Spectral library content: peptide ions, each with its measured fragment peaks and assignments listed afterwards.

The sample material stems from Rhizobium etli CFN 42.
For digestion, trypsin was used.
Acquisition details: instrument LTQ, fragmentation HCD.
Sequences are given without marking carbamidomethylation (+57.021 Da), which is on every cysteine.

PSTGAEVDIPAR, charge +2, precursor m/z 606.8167
* 115.087:21%
* 129.111:23%
* 143.082:32%
* 157.098:33% "a2"
* 167.082:13% "b2-H2O"
* 169.098:9% "PA internal"
* 173.093:8%
* 175.120:21% "y1"
* 178.266:23%
* 185.093:41% "b2"
* 193.073:19%
* 212.104:7%
* 214.119:14%
* 262.152:18%
* 268.130:27% "b3-H2O"
* 275.180:8%
* 286.141:10% "b3"
* 297.157:5%
* 315.167:6% "a4"
* 326.184:8% "y3-NH3"
* 328.208:10%
* 333.190:29%
* 343.163:11% "b4"
* 343.211:48% "y3"
* 359.158:6% "TGAE internal"
* 378.179:5%
* 386.205:8% "a5"
* 390.208:6%
* 396.190:6% "b5-H2O"
* 414.200:10% "b5"
* 446.274:18%
* 449.250:11%
* 456.295:76% "y4"
* 499.773:19%
* 505.769:16% "y10-H2O^2"
* 525.234:5% "b6-H2O"
* 526.286:21%
* 535.294:7%
* 543.243:14% "b6"
* 561.803:5%
* 571.322:42% "y5"
* 588.808:12%
* 597.322:6%
* 597.814:12% "p-H2O^2"
* 609.338:31%
* 642.311:7% "b7"
* 664.294:7%
* 670.391:44% "y6"
* 724.365:80%
* 757.340:15% "b8"
* 792.353:7%
* 799.434:57% "y7"
* 870.476:31% "y8"
* 897.491:49%
* 906.395:9%
* 927.493:78% "y9"
* 998.539:44%
* 1019.480:7%
* 1028.542:100% "y10"
* 1069.577:27%
* 1079.553:5%
* 1097.566:7% "y11-H2O"
* 1115.574:89% "y11"
* 1125.554:6%
ID confidence: confident

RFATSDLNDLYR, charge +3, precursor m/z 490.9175
* 110.072:8%
* 120.081:20% "imm(F)"
* 129.103:10%
* 129.111:73%
* 136.076:15% "imm(Y)"
* 143.119:12%
* 175.120:56% "y1"
* 178.259:12%
* 178.269:8%
* 201.088:7%
* 201.124:13%
* 219.150:6%
* 229.119:9%
* 259.222:20%
* 287.217:9%
* 288.204:15%
* 309.201:41%
* 314.172:6%
* 321.158:6% "y2-NH3"
* 337.197:9%
* 338.183:19% "y2"
* 358.254:6%
* 375.216:12% "b3"
* 401.289:12%
* 435.224:27%
* 451.269:26% "y3"
* 476.262:11% "b4"
* 487.297:9%
* 497.260:8%
* 529.348:10%
* 530.329:6%
* 545.287:7% "b5-H2O"
* 563.297:7% "b5"
* 566.295:30% "y4"
* 595.290:7%
* 600.381:11%
* 607.358:10%
* 620.346:6%
* 621.349:9%
* 622.347:12%
* 626.362:6%
* 643.391:52%
* 655.363:6%
* 663.311:16% "y5-NH3"
* 664.370:7%
* 670.394:6%
* 678.323:100% "b6"
* 680.339:51% "y5"
* 691.385:9%
* 692.386:16%
* 696.336:11%
* 701.350:21%
* 718.393:8%
* 734.390:8%
* 772.385:12%
* 776.397:8% "y6-NH3"
* 785.413:7%
* 791.410:15% "b7"
* 806.455:24%
* 809.425:6%
* 817.423:7%
* 823.427:11%
* 849.416:12%
* 869.441:29%
ID confidence: confident

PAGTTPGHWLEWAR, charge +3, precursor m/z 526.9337
* 110.072:56% "imm(H)"
* 120.082:14%
* 129.111:72%
* 136.077:22%
* 141.103:70% "a2"
* 159.093:34% "imm(W)"
* 169.098:43% "b2"
* 173.129:11%
* 175.120:42% "y1"
* 178.259:50%
* 178.269:50%
* 183.150:13%
* 185.093:9%
* 197.129:13%
* 201.124:13%
* 211.145:13%
* 226.119:13% "b3"
* 242.115:12%
* 243.135:10% "LE internal"
* 246.157:18% "y2"
* 251.152:24%
* 290.665:27%
* 292.142:13% "PGH internal"
* 313.152:13%
* 314.191:17%
* 346.181:26%
* 360.179:26% "b8^2"
* 412.190:16%
* 413.263:15%
* 420.260:13%
* 432.237:19% "y3"
* 439.223:9%
* 453.219:9% "b9^2"
* 461.206:10%
* 470.731:42%
* 472.327:10%
* 476.250:20%
* 499.257:37% "y7^2"
* 520.931:10% "p-H2O^3"
* 543.365:11%
* 561.277:29% "y4"
* 576.293:92% "y9^2"
* 580.323:23%
* 589.333:11%
* 626.817:27% "y10^2"
* 645.416:14%
* 646.356:77%
* 674.365:72% "y5"
* 686.310:13%
* 696.845:16% "y12-H2O^2"
* 705.852:48% "y12^2"
* 706.352:51% "y12^2 isotope"
* 719.348:17% "b8"
* 723.361:14%
* 732.359:30% "y13-H2O^2"
* 741.371:68% "y13^2"
* 744.416:15%
* 790.460:16%
* 803.393:45%
* 860.445:100% "y6"
* 880.433:11%
* 997.503:10% "y7"
* 1054.526:21% "y8"
* 1151.580:74% "y9"
ID confidence: confident

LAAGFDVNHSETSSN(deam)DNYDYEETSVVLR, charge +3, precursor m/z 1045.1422
* 110.072:4% "imm(H)"
* 120.082:7% "imm(F)"
* 129.111:5%
* 136.077:21% "imm(Y)"
* 157.134:30% "a2"
* 175.120:23% "y1"
* 178.259:12%
* 178.269:11%
* 185.129:40% "b2"
* 230.078:8% "DN internal"
* 251.104:6% "YD-CO internal"
* 256.167:8% "b3"
* 271.179:3% "y2-NH3"
* 279.099:6% "YD internal"
* 288.204:16% "y2"
* 293.114:5% "YE internal"
* 313.189:6% "b4"
* 319.178:4%
* 320.126:5% "GFD internal"
* 347.174:4% "AAGF internal"
* 387.273:22% "y3"
* 391.163:9% "AGFD internal"
* 393.142:4% "DNY internal"
* 432.264:6%
* 486.342:10% "y4"
* 573.374:26% "y5"
* 575.284:5% "b6"
* 674.422:46% "y6"
* 785.456:7% "y7-H2O"
* 803.466:63% "y7"
* 823.861:4% "b16^2"
* 824.353:4%
* 914.498:11% "y8-H2O"
* 925.457:6% "b9"
* 932.509:79% "y8"
* 957.409:5%
* 958.400:4%
* 962.415:4% "b18^2"
* 1012.498:4% "b10"
* 1058.459:6%
* 1077.563:5% "y9-H2O"
* 1095.573:86% "y9"
* 1123.522:4% "b11-H2O"
* 1141.534:8% "b11"
* 1173.021:4%
* 1192.592:7% "y10-H2O"
* 1193.587:9% "y10-H2O isotope"
* 1210.601:100% "y10"
* 1224.562:4% "b12-H2O"
* 1225.563:5% "b12-NH3"
* 1231.034:4%
* 1242.580:7% "b12"
* 1243.582:8% "b12 isotope"
* 1280.065:4% "y22^2"
* 1312.602:4%
* 1329.605:6% "b13"
* 1337.588:4% "y23^2"
* 1373.667:29% "y11"
* 1467.140:4%
* 1470.686:4% "y12-NH3"
* 1475.150:4% "y26^2"
* 1487.709:15% "y12"
* 1602.740:5% "y13"
* 1646.711:4% "b16"
ID confidence: fairly confident
Lower-ranked matches: LAAGFDVNHSETSSNDNYDYEETSVVLR picked at isotope +1 (doubtful)

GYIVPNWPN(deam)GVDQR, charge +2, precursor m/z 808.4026
* 110.072:2%
* 120.082:3%
* 129.111:12%
* 131.503:3%
* 131.510:1%
* 131.615:1%
* 136.077:3% "imm(Y)"
* 159.093:4% "imm(W)"
* 170.061:1%
* 175.120:6% "y1"
* 178.263:10%
* 185.166:3%
* 193.098:10% "a2"
* 212.104:14% "PN internal"
* 221.093:19% "b2"
* 289.157:8%
* 303.179:28% "y2"
* 334.178:44% "b3"
* 360.197:2%
* 388.228:3%
* 398.184:7% "PNW internal"
* 405.252:2% "a4"
* 418.208:2% "y3"
* 418.295:2%
* 433.247:2% "b4"
* 445.287:2%
* 473.284:1%
* 486.731:2% "y8^2"
* 487.295:2%
* 574.297:17% "y5"
* 583.768:3% "y10-NH3^2"
* 592.282:11% "y10^2"
* 641.815:2% "y11^2"
* 643.392:1%
* 689.324:2% "y6"
* 704.334:2%
* 785.397:1%
* 786.378:35% "y7"
* 797.519:2%
* 805.380:2%
* 839.514:12%
* 843.525:2%
* 881.384:2%
* 918.466:3%
* 943.494:2%
* 970.554:5%
* 972.458:10% "y8"
* 1025.629:1%
* 1031.552:3%
* 1038.489:2%
* 1069.478:2% "y9-NH3"
* 1086.502:6% "y9"
* 1130.626:3%
* 1143.682:5%
* 1165.542:2% "y10-H2O"
* 1166.533:3% "y10-NH3"
* 1182.568:3%
* 1183.555:100% "y10"
* 1229.694:3%
* 1237.713:2%
* 1282.624:7% "y11"
* 1301.716:2%
* 1313.787:3%
* 1328.668:2%
ID confidence: confident